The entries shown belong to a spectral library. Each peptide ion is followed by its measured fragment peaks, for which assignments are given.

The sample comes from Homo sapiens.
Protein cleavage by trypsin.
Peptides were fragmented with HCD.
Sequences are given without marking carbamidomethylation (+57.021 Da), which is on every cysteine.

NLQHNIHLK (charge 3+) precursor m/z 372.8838
- 110.072, 51% (imm. H)
- 129.103, 53% (y1-H2O)
- 130.087, 24% (y1-NH3)
- 141.103, 12%
- 147.114, 44% (y1)
- 155.119, 12%
- 183.114, 27%
- 200.141, 87% (a2)
- 228.136, 14% (b2)
- 242.188, 10% (y2-H2O)
- 249.100, 19%
- 251.152, 27%
- 252.111, 9%
- 252.136, 11%
- 260.198, 43% (y2)
- 291.499, 13%
- 306.655, 9%
- 322.142, 17%
- 323.191, 13%
- 332.522, 15%
- 338.197, 48%
- 341.855, 12%
- 346.868, 13%
- 347.529, 65%
- 353.204, 21%
- 355.858, 13%
- 356.073, 18%
- 357.071, 12%
- 361.532, 37%
- 363.145, 10%
- 363.197, 16%
- 365.193, 13% (int HNI)
- 377.196, 20%
- 381.227, 82% (y6^2+)
- 386.205, 10%
- 397.259, 39% (y3)
- 427.739, 23%
- 428.231, 14%
- 436.252, 68%
- 436.746, 100% (y7-NH3^2+)
- 441.244, 9%
- 441.738, 16%
- 442.748, 9%
- 448.233, 10%
- 450.249, 73%
- 476.232, 13% (b4-NH3)
- 484.281, 16%
- 497.787, 9%
- 498.280, 17%
- 501.800, 25% (y8^2+)
- 502.256, 12% (int HNIH)
- 503.240, 15%
- 506.792, 76%
- 510.343, 18% (y4)
- 612.306, 10%
- 613.292, 19%
- 616.332, 12%
- 624.388, 40% (y5)
- 726.384, 9%
- 743.411, 9%
- 753.384, 15%
- 761.446, 29% (y6)
- 771.429, 16%
- 772.422, 8%
Confidence in the match: 99%

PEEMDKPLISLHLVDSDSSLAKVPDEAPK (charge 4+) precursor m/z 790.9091
- 110.072, 33% (imm. H)
- 120.081, 44%
- 129.102, 79% (y1-H2O)
- 136.076, 13%
- 137.117, 23%
- 159.092, 12%
- 199.108, 31% (a2)
- 200.139, 19% (int AK)
- 214.119, 12%
- 226.155, 12% (y2-H2O)
- 227.103, 46% (b2)
- 244.166, 65% (y2)
- 315.202, 17% (y3)
- 354.168, 15%
- 356.146, 27% (b3)
- 413.167, 16% (int PDEA)
- 444.245, 35% (y4)
- 453.232, 13%
- 602.214, 24% (b5)
- 615.312, 46%
- 621.343, 16% (y12^2+)
- 636.663, 15% (y18^3+)
- 636.996, 20% (y18^3+ isotope)
- 651.393, 38%
- 656.325, 100% (y6)
- 670.851, 13%
- 675.889, 15%
- 689.357, 14%
- 695.854, 28% (b12^2+)
- 730.314, 12% (b6)
- 734.884, 13%
- 752.436, 42%
- 752.892, 22%
- 753.415, 18%
- 755.395, 44% (y7)
- 779.888, 14% (y15^2+)
- 782.407, 13%
- 786.406, 13% (parent-H2O^4+)
- 786.655, 18% (parent-NH3^4+)
- 786.906, 22% (parent-NH3^4+ isotope)
- 801.926, 14% (b14^2+)
- 811.441, 22%
- 829.416, 33% (y16^2+)
- 835.772, 19% (b23^3+)
- 859.449, 19% (b15^2+)
- 865.528, 18%
- 883.491, 30% (y8)
- 885.959, 30% (y17^2+)
- 909.492, 16%
- 954.507, 45%
- 954.996, 17%
- 960.473, 15% (b17^2+)
- 978.851, 13% (y27^3+)
- 1003.514, 13%
- 1004.502, 16%
- 1018.519, 17%
- 1028.594, 17%
- 1038.496, 22% (b19-H2O^2+)
- 1047.510, 16% (b19^2+)
- 1054.535, 16% (y20^2+)
- 1055.056, 13%
- 1139.568, 28% (b21^2+)
- 1229.617, 19%
- 1253.643, 19% (b11)
Confidence in the match: 99%

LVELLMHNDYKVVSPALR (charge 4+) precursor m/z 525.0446
- 102.056, 6% (imm. E)
- 110.072, 20% (imm. H)
- 120.081, 18%
- 129.103, 59%
- 136.076, 14% (imm. Y)
- 137.117, 5%
- 143.118, 5%
- 171.112, 4%
- 171.149, 5%
- 175.119, 11% (y1)
- 183.149, 5%
- 185.092, 5% (int SP)
- 185.165, 100% (a2)
- 197.129, 7%
- 199.181, 6%
- 200.140, 5%
- 201.124, 13% (int VE-CO)
- 213.160, 27% (b2)
- 215.139, 28% (int EL-CO)
- 228.650, 7% (y4^2+)
- 229.119, 16% (int VE)
- 243.134, 19% (int EL)
- 292.165, 7% (int YK)
- 342.203, 10% (b3)
- 356.217, 6% (int ELL)
- 367.134, 8% (int HND)
- 435.281, 5% (y8^2+)
- 456.294, 36% (y4)
- 498.178, 6% (int MHND)
- 516.813, 14% (y9^2+)
- 543.326, 63% (y5)
- 548.632, 4%
- 586.322, 8%
- 611.262, 4%
- 613.302, 7%
- 616.308, 6%
- 622.315, 5%
- 623.001, 6%
- 623.334, 11%
- 629.007, 10% (y16^3+)
- 631.348, 5% (y11^2+)
- 642.394, 72% (y6)
- 644.393, 5%
- 662.027, 4% (y17^3+)
- 663.342, 5%
- 699.877, 20% (y12^2+)
- 700.378, 23% (y12^2+ isotope)
- 729.390, 5%
- 741.461, 48% (y7)
- 765.400, 23% (y13^2+)
- 767.430, 10%
- 821.940, 17% (y14^2+)
- 822.444, 20% (y14^2+ isotope)
- 835.375, 14%
- 853.378, 11%
- 869.561, 7% (y8)
- 878.481, 7% (y15^2+)
- 934.482, 6% (y16-NH3^2+)
- 952.455, 5%
- 998.439, 10%
- 1016.456, 10%
- 1115.515, 4%
- 1147.630, 5%
- 1261.675, 6%
Confidence in the match: 99%

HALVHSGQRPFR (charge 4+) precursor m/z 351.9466
- 101.071, 1% (imm. Q)
- 110.072, 100% (imm. H)
- 112.087, 2% (imm. R-NH3)
- 129.102, 1%
- 136.076, 2%
- 138.066, 2%
- 157.134, 6% (int AL-CO)
- 175.119, 6% (y1)
- 181.108, 3% (a2)
- 185.129, 4% (int AL)
- 185.165, 2%
- 209.104, 17% (b2)
- 210.124, 2% (y3^2+)
- 210.186, 3%
- 210.199, 3%
- 237.135, 2% (int VH)
- 265.664, 3%
- 279.661, 7% (b5^2+)
- 304.176, 11% (b3-H2O)
- 312.178, 2%
- 322.187, 19% (b3)
- 322.839, 5%
- 328.842, 14% (y8^3+)
- 337.184, 2%
- 346.511, 2%
- 347.443, 34% (parent-H2O^4+)
- 347.694, 26% (parent-H2O^4+ isotope)
- 350.219, 2% (int LVH)
- 355.863, 2%
- 361.865, 3% (b10^3+)
- 380.714, 13% (y6^2+)
- 393.261, 6% (a4)
- 406.712, 1% (b8-H2O^2+)
- 409.225, 2%
- 411.224, 1%
- 415.226, 4% (y7-H2O^2+)
- 415.718, 5% (b8^2+)
- 417.233, 2%
- 419.240, 10% (y3)
- 421.255, 25% (b4)
- 423.238, 2% (y11^3+)
- 423.573, 4%
- 424.230, 72% (y7^2+)
- 429.220, 4% (int SGQR)
- 441.221, 3%
- 475.242, 1%
- 483.755, 4% (y8-H2O^2+)
- 484.250, 4% (y8-NH3^2+)
- 492.760, 20% (y8^2+)
- 497.752, 1%
- 513.283, 2%
- 533.288, 3% (b10-H2O^2+)
- 542.295, 13% (b10^2+)
- 558.314, 4% (b5)
- 645.346, 1% (b6)
- 673.338, 1%
- 691.353, 2%
- 830.424, 1% (b8)
Confidence in the match: 99%